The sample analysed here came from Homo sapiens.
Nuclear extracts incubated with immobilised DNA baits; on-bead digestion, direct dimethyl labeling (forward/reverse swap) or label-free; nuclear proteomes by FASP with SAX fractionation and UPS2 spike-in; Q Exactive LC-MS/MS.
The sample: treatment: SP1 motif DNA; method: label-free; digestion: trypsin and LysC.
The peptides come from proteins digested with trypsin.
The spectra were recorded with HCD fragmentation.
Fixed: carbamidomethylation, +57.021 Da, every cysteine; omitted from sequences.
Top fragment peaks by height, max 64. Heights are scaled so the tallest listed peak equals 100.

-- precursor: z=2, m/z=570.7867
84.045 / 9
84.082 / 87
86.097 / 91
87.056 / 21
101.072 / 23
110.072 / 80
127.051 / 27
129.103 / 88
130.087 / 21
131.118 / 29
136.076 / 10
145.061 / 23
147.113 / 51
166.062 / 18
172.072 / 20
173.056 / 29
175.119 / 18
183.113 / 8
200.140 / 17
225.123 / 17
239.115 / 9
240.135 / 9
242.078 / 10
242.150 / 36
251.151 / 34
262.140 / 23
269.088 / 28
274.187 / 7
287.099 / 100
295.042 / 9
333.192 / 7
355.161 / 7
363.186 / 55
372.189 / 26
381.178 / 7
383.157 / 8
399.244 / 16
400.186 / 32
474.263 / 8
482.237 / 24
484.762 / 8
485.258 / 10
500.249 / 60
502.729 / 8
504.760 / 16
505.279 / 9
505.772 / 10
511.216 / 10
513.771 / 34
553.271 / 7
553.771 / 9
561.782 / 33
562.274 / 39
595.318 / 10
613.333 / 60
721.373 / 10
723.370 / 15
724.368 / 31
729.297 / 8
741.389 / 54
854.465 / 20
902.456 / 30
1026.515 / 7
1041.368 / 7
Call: N[Deamidated]GNLQLHTDK
Confidence in the match: 0.60
Could also be: NGN[Deamidated]LQLHTDK (0.35)
Species: Homo sapiens
Fragment assignments under the best match: imm(Q-NH3) at 84.045; imm(K-NH3) at 84.082; imm(L/I) at 86.097; imm(N) at 87.056; imm(Q) at 101.072; imm(H) at 110.072; y1-H2O at 129.103; y1-NH3 at 130.087; a2 at 145.061; y1 at 147.113; int. GN at 172.072; b2 at 173.056; int. HT at 239.115; int. LQ at 242.150; int. LH at 251.151; y2 at 262.140; b3-H2O at 269.088; b3 at 287.099; y3 at 363.186; a4 at 372.189; b7-NH3++ at 381.178; b4-NH3 at 383.157; b4 at 400.186; y4-H2O at 482.237; y8++ at 484.762; y4 at 500.249; y9-NH3++ at 504.760; b5-NH3 at 511.216; p-H2O++ at 561.782; p-NH3++ at 562.274; y5-H2O at 595.318; y5 at 613.333; y6-H2O at 723.370; y6-NH3 at 724.368; y6 at 741.389; y7 at 854.465